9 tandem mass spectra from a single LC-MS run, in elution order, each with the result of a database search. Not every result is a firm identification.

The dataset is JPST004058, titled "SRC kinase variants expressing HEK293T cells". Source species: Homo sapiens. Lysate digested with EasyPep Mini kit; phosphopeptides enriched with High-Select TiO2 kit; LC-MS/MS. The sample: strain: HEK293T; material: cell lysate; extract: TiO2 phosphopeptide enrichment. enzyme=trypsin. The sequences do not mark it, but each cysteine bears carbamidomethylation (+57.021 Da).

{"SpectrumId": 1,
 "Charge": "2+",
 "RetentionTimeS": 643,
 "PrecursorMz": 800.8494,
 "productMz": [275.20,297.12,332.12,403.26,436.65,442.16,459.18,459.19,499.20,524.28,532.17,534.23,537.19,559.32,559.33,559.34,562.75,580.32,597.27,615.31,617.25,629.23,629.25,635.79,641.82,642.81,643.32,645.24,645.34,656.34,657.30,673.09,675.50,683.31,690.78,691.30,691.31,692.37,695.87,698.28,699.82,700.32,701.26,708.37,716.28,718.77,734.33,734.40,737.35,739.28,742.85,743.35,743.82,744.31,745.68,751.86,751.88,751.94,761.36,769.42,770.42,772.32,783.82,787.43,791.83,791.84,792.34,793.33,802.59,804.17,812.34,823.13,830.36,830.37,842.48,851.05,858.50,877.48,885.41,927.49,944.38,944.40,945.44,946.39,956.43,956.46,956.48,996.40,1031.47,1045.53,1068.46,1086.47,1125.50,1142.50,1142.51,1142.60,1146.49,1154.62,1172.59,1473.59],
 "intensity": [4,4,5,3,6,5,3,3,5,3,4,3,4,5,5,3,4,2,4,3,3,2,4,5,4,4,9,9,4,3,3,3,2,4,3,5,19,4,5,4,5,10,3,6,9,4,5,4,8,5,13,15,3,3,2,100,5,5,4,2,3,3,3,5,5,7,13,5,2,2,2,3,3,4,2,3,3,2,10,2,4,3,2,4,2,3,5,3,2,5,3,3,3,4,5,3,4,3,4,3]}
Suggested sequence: SDQQGEALDSS(ph)QKK
Assignment confidence: about even
Other candidates: SDQQGEALDS(ph)SQKK - about even
Identified fragments under the best match: y2 275.20, y3 403.26, y5 657.30, y6 772.32, y7 885.41, y8 956.43, y10 1142.51, y11 2+ 635.79, y12 2+ 699.82, b4 459.18, b6 645.24, b7 716.28, b9 944.40, y5-H3PO4 559.32, y7-H3PO4 787.43, y9-NH3 1068.46, y10-NH3 1125.50, y10-H2O 2+ 562.75, y11-H3PO4 1172.59, y12-NH3 2+ 691.30, b4-NH3 442.16, b7-H2O 698.28, b8-NH3 812.34, a6 617.25, precursor-H3PO4 2+ 751.86, precursor-H2O 2+ 791.84, precursor-NH3 2+ 792.34

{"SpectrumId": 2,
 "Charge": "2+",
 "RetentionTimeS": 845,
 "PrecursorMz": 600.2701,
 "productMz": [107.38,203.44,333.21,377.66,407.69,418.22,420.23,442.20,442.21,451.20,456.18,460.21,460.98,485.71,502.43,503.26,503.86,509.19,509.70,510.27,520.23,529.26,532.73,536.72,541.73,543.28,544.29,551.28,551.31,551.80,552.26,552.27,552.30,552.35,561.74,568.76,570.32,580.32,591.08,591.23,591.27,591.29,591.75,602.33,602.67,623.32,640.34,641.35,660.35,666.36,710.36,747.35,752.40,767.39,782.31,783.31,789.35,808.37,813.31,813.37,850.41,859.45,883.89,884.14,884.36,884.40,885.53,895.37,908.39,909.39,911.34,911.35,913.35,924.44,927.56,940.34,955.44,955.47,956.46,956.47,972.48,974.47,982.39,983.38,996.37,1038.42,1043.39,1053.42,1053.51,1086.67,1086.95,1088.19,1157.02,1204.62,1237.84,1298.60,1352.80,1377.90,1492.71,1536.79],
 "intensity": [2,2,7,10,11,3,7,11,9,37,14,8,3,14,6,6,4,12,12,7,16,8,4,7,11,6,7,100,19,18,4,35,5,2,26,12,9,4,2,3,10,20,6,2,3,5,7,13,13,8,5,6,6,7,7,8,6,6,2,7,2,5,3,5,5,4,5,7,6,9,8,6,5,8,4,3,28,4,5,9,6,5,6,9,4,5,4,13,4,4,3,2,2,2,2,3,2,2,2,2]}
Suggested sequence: S(ph)RESLEEAAK
Assignment confidence: about even
Other candidates: SRES(ph)LEEAAK - about even
Identified fragments under the best match: y4 418.22, y6 660.35, b6 782.31, b7 911.35, b7 2+ 456.18, b8 982.39, b9 1053.42, y5-H2O 529.26, b4-H3PO4 442.21, b7-H3PO4 813.37, b8-H3PO4 884.40, b9-H3PO4 955.44, precursor-H3PO4 2+ 551.28, precursor-H2O 2+ 591.27, precursor-NH3 2+ 591.75

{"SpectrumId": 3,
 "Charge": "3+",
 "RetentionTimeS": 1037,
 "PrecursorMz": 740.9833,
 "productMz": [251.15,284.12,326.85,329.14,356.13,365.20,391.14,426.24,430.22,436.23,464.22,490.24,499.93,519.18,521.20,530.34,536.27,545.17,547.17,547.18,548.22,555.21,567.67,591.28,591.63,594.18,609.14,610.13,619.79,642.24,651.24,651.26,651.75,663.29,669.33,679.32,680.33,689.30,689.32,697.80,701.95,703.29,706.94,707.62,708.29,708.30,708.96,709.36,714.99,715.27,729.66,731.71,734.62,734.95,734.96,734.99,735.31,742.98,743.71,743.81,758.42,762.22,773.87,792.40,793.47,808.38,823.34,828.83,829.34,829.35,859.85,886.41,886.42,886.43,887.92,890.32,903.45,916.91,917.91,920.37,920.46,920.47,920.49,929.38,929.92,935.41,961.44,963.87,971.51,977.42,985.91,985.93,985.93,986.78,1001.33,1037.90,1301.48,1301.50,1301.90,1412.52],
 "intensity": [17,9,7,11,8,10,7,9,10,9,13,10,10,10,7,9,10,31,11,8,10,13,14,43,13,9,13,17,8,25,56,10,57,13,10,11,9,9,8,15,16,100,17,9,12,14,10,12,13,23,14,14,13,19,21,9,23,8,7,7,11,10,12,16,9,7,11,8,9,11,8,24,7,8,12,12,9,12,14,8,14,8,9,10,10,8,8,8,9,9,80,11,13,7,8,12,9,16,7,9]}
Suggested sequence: IHNAENIQPGEQKY(ph)EY(ph)K
Assignment confidence: almost certain
Identified fragments: y3 519.18, y4 762.22, y5 890.32, y9 1301.48, y9 2+ 651.24, y10 2+ 715.27, y12 2+ 828.83, y15 2+ 985.91, y16 3+ 703.29, b2 251.15, b3 365.20, b4 436.23, b6 679.32, b7 792.40, b8 920.46, y6-NH3 1001.33, y9-H2O 2+ 642.24, y10-NH3 1412.52, y14-NH3 2+ 920.37, b8-NH3 903.45, precursor-H2O 3+ 734.99, precursor-NH3 3+ 735.31, PGE internal 284.12

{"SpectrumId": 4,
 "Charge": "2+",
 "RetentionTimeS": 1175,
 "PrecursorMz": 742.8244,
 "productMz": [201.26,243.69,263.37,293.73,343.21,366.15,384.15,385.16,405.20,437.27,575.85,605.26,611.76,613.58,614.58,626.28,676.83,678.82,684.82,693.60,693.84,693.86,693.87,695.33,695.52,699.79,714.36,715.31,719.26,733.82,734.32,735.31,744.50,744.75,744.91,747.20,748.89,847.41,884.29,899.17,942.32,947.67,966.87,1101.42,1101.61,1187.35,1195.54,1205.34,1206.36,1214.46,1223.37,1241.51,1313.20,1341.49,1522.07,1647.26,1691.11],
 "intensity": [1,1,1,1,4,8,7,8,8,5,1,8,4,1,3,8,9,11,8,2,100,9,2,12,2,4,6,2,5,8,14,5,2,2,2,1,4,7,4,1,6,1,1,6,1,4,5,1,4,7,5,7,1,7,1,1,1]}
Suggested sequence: RSSS(ph)EDAESLAPR
Assignment confidence: about even
Other candidates: RSS(ph)SEDAESLAPR - less likely; RS(ph)SSEDAESLAPR - less likely; RSSSEDAES(ph)LAPR - less likely
Identified fragments under the best match: y3 343.21, y11 1241.51, b8 942.32, b7-H3PO4 715.31, precursor-H3PO4 2+ 693.84, precursor-H2O 2+ 733.82, precursor-NH3 2+ 734.32

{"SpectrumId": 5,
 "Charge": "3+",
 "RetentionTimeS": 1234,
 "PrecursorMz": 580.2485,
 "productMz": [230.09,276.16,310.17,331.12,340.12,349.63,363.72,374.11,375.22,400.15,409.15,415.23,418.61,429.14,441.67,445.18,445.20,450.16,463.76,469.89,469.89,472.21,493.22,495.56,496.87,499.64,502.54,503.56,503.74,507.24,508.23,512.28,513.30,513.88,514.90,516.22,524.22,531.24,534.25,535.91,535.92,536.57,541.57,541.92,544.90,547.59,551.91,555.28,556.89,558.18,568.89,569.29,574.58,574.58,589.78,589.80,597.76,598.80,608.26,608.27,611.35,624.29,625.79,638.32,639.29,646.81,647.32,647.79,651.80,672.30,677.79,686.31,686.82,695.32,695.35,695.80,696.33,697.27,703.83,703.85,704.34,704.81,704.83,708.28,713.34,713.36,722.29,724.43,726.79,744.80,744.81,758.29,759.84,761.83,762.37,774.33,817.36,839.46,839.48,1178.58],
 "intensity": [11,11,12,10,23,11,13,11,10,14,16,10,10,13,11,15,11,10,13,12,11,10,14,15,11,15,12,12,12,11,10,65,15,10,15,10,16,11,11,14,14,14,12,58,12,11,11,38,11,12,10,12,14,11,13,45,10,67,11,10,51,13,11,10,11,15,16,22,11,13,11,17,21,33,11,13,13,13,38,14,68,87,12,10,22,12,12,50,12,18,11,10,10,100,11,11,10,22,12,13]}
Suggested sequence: SENNSS(ph)NSDIVHVEK
Assignment confidence: more likely than not
Other candidates: SENNSSNS(ph)DIVHVEK - less likely; SENNS(ph)SNSDIVHVEK - less likely
Identified fragments under the best match: y2 276.16, y3 375.22, y4 512.28, y5 611.35, y6 724.43, y7 839.46, y8 2+ 463.76, y11 2+ 647.79, y12 2+ 704.81, y13 2+ 761.83, b3 331.12, y10-H3PO4 2+ 555.28, y11-H3PO4 2+ 598.80, y12-H2O 2+ 695.80, precursor-H3PO4 3+ 547.59, precursor-NH3 3+ 574.58

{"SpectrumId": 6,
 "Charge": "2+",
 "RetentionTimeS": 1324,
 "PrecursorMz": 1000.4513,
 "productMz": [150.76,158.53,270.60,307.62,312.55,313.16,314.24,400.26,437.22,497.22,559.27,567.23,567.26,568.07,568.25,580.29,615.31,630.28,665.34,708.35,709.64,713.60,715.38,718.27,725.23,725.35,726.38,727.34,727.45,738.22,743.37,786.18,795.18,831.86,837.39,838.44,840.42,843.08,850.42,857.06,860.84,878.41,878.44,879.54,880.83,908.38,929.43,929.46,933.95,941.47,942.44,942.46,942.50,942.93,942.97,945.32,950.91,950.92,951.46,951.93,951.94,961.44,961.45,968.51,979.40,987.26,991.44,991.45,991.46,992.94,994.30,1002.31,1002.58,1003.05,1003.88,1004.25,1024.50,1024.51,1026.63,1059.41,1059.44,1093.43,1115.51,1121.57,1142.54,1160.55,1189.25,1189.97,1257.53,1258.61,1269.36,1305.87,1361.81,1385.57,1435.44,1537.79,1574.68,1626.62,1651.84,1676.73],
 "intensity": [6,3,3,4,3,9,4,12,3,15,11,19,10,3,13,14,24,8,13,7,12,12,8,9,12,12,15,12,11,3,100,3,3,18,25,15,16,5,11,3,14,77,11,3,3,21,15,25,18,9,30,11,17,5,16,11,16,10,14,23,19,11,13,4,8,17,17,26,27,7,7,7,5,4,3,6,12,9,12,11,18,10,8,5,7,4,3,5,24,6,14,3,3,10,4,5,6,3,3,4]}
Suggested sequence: LAGGQTSQPTT(ph)PLTS(ph)PQR
Assignment confidence: highly likely
Identified fragments: y4 567.23, y7 878.41, y8 1059.44, y10 1257.53, y11 1385.57, y16 2+ 908.38, b7 615.31, b8 743.37, b9 840.42, b10 941.47, y8-H3PO4 961.45, y10-H3PO4 2+ 580.29, b8-H2O 725.35, b11-H3PO4 1024.50, b12-H3PO4 1121.57, precursor-H3PO4 2+ 951.46, precursor-H2O 2+ 991.45

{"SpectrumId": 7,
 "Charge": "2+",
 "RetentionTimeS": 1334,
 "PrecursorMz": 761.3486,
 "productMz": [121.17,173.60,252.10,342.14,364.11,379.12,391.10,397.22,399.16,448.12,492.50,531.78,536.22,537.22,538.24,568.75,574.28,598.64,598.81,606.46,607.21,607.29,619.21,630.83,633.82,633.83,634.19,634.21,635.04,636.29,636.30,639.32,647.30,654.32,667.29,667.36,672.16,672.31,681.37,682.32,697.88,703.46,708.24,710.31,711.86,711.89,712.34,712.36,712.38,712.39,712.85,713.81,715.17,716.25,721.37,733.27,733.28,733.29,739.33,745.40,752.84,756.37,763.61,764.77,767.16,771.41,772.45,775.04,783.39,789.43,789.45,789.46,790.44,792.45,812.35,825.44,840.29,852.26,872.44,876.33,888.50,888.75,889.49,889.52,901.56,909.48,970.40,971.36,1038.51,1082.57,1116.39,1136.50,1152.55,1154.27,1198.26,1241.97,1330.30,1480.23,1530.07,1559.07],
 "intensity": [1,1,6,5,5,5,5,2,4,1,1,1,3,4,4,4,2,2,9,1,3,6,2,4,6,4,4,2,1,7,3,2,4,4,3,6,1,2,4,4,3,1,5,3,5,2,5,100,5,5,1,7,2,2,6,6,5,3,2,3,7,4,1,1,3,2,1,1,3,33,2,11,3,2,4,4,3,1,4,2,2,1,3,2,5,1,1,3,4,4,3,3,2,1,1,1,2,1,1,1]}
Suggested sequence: S(ph)ASNGHVPGTPVYR
Assignment confidence: more likely than not
Other candidates: SAS(ph)NGHVPGTPVYR - less likely
Identified fragments under the best match: y7 789.43, y8 888.50, y10 1082.57, y11 2+ 598.81, b6 634.19, b7 733.27, y7-H2O 771.41, y12-NH3 2+ 633.82, b4-H3PO4 342.14, b5-H3PO4 399.16, b6-H3PO4 536.22, b7-NH3 716.25, b10-H2O 970.40, b10-NH3 971.36, precursor-H3PO4 2+ 712.36, precursor-NH3 2+ 752.84

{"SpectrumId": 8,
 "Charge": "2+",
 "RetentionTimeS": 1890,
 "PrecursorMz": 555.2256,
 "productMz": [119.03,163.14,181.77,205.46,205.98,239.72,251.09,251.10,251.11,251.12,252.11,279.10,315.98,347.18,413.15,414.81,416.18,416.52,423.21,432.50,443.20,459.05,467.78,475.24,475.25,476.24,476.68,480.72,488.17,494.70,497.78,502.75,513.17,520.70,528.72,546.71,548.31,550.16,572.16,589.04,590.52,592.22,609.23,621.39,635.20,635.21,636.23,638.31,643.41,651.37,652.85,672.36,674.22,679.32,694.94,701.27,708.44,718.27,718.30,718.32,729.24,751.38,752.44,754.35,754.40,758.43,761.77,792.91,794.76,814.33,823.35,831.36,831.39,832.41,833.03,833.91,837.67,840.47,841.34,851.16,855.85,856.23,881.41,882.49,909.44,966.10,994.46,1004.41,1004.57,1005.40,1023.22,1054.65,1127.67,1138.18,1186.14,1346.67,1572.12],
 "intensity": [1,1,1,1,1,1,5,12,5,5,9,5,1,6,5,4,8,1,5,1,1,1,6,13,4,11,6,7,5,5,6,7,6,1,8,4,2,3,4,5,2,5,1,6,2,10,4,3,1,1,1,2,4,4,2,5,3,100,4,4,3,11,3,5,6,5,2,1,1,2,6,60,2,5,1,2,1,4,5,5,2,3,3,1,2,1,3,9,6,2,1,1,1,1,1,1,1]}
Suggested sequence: DYIY(ph)NWR
Assignment confidence: more likely than not
Identified fragments: y3 475.24, y4 718.27, y5 831.36, y5 2+ 416.18, b2 279.10, b4 635.21, y5-NH3 814.33, a2 251.10, precursor-NH3 2+ 546.71

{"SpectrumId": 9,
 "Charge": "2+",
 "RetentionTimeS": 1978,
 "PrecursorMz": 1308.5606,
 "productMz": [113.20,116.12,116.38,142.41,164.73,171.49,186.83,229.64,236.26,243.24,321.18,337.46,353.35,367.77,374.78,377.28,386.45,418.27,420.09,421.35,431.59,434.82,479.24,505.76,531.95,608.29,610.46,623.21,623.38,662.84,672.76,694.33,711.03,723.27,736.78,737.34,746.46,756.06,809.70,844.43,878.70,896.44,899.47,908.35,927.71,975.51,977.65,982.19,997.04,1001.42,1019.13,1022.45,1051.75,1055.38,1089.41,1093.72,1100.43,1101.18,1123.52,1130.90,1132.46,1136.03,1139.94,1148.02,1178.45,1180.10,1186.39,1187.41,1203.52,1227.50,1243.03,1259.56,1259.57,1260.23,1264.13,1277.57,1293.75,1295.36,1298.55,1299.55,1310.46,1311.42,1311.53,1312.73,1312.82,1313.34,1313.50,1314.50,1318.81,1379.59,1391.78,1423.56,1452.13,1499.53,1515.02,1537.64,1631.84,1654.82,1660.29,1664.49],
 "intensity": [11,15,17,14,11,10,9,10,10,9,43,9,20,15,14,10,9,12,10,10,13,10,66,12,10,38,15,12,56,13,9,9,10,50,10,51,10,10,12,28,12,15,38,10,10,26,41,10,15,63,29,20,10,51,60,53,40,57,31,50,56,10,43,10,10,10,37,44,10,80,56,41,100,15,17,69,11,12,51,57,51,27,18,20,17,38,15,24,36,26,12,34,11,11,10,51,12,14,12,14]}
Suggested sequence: ILLVDS(ph)PGM(ox)GNADDEQQEEGTSSK
Assignment confidence: highly likely
Identified fragments: y3 321.18, y5 479.24, y6 608.29, y7 737.34, y13 1423.56, y14 1537.64, y20 2+ 1089.41, b9 1022.45, b13 1379.59, y23-H2O 2+ 1243.03, b6-H3PO4 623.38, precursor-H3PO4 2+ 1259.57, precursor-H2O 2+ 1299.55